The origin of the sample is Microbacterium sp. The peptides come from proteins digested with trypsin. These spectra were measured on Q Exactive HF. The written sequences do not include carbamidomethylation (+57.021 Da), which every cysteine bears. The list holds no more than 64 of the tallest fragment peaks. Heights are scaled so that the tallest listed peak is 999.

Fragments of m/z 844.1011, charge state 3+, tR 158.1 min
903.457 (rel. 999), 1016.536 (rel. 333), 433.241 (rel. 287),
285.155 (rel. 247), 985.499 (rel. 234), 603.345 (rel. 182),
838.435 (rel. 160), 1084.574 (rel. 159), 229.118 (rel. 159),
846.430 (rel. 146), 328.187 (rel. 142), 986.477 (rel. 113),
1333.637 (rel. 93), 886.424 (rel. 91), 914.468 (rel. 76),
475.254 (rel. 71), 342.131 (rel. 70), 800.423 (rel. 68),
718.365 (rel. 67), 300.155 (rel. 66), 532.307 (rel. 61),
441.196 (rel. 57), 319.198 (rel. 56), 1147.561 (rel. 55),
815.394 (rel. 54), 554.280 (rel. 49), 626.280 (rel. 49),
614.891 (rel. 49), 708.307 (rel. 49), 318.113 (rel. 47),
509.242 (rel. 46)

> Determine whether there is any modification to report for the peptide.
No modification to report.

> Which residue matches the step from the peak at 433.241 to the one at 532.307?
Subtraction gives 99.066, which matches the residue mass of valine (V) (99.068).

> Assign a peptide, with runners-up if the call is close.
#1 AVNPDEVLFVIDAMIGQDAVNTAK (0.99)

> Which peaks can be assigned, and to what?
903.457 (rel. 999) y9, 1016.536 (rel. 333) y10, 433.241 (rel. 287) y4,
285.155 (rel. 247) b3, 985.499 (rel. 234) b9, 603.345 (rel. 182) y6,
838.435 (rel. 160) b8, 1084.574 (rel. 159) b10, 229.118 (rel. 159) EV internal,
846.430 (rel. 146) y8, 328.187 (rel. 142) VID internal, 986.477 (rel. 113) n/a,
1333.637 (rel. 93) y13, 886.424 (rel. 91) y9-NH3, 914.468 (rel. 76) n/a,
475.254 (rel. 71) FVID internal, 342.131 (rel. 70) PDE internal, 800.423 (rel. 68) n/a,
718.365 (rel. 67) y7, 300.155 (rel. 66) IDA internal, 532.307 (rel. 61) y5,
441.196 (rel. 57) PDEV internal, 319.198 (rel. 56) y3, 1147.561 (rel. 55) y11,
815.394 (rel. 54) n/a, 554.280 (rel. 49) PDEVL internal, 626.280 (rel. 49) b6,
614.891 (rel. 49) n/a, 708.307 (rel. 49) b7-NH3, 318.113 (rel. 47) DAM internal,
509.242 (rel. 46) n/a

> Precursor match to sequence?
The calculated m/z equals 844.1001; accordingly, the error equals +1.2 ppm.

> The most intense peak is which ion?
You are looking at y9 at m/z 903.457, which corresponds to the last 9 residues (GQDAVNTAK), charge 1+.

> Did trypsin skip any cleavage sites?
None present.

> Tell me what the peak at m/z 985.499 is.
m/z 985.499 is b9: the first 9 residues (AVNPDEVLF), charge 1+.